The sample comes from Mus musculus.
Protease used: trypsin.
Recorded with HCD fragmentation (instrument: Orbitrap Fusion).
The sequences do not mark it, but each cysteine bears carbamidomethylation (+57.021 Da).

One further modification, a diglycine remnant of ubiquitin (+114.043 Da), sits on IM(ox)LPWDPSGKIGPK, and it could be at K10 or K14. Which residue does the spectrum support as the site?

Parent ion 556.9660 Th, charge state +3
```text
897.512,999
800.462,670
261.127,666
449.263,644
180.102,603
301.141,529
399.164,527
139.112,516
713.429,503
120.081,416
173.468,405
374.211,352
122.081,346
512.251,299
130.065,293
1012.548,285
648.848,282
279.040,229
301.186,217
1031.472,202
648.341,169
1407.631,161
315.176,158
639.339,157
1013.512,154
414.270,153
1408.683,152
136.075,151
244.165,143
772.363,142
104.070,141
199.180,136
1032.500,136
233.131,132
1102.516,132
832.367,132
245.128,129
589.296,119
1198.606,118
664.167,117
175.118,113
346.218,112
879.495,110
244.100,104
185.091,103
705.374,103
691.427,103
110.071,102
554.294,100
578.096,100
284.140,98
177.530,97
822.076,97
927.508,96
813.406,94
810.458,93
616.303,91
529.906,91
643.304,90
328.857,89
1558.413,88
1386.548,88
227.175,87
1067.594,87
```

The evidence from y2 at 244.165, y3 at 301.186 and y4 at 414.270 fits K10 and not K14. Modification site K10, peptide IM(ox)LPWDPSGK(gg)IGPK.

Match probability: 99%
Fragment matches: int(PS) = 185.091 | a2 = 233.131 | y2 = 244.165 | b2 = 261.127 | int(PW) = 284.140 | y3 = 301.186 | a3 = 346.218 | b3 = 374.211 | int(PWD) = 399.164 | y4 = 414.270 | y8^2 = 449.263 | int(LPWD) = 512.251 | b5-18 = 639.339 | y11^2 = 648.341 | y6 = 713.429 | b6 = 772.363 | y7 = 800.462 | y8-18 = 879.495 | y8 = 897.512 | y9 = 1012.548 | y10 = 1198.606 | b12-17 = 1408.683